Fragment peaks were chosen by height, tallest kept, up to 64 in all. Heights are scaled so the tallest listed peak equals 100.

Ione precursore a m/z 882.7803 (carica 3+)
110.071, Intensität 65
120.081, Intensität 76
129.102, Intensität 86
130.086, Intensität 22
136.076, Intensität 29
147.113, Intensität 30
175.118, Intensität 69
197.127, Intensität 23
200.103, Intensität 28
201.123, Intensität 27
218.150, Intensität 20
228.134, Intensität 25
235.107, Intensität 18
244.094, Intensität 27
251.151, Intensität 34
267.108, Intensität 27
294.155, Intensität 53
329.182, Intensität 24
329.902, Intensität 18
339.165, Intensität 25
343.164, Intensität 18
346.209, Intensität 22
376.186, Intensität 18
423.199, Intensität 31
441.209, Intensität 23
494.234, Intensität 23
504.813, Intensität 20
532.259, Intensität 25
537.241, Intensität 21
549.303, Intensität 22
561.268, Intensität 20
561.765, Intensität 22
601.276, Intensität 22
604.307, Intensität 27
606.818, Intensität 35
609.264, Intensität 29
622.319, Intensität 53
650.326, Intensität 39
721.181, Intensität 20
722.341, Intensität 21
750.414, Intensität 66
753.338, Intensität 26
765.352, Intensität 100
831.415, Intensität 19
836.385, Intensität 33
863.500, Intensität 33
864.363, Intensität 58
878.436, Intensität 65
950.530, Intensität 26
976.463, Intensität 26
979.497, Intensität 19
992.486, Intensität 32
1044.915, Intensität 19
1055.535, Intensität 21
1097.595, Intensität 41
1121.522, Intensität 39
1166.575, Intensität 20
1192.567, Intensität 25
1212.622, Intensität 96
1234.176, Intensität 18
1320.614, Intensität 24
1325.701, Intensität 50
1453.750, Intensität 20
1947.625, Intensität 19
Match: (ac)-IHEN(deam)LDLNEAQIDFSIKFEQAK selected as M+1 [fairly confident, 90%]
Modifications: acetylation on the N-terminus and deamidation on N4 | Calculated mass: 2644.3021 Da | Bond coverage: 17 of 21
Annotated peaks: {"110.07": "H immonium", "120.08": "F immonium", "129.10": "y1-H2O", "130.09": "y1-NH3", "147.11": "y1", "200.10": "int(AQ)", "201.12": "y2-NH3", "218.15": "y2", "228.13": "int(LN)", "235.11": "int(FS)", "244.09": "int(NE)", "267.11": "int(HE)", "329.18": "y3-NH3", "343.16": "int(DLN)", "346.21": "y3", "376.19": "int(IDF)", "537.24": "b4", "549.30": "y9^2+", "561.27": "b9^2+", "561.77": "b9^2+ isotope", "604.31": "y5-H2O", "606.82": "y10^2+", "622.32": "y5", "650.33": "b5", "750.41": "y6", "765.35": "b6", "863.50": "y7", "878.44": "b7", "950.53": "y8", "992.49": "b8", "1097.60": "y9", "1121.52": "b9", "1192.57": "b10", "1212.62": "y10", "1320.61": "b11", "1325.70": "y11", "1453.75": "y12"}

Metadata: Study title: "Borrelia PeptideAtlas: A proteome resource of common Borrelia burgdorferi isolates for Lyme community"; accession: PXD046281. Sample from Borreliella burgdorferi. The sample: run type: fraction series; strain: B31-5A4; extract: total proteome, high pH reversed-phase fractionation; fraction: fraction 3.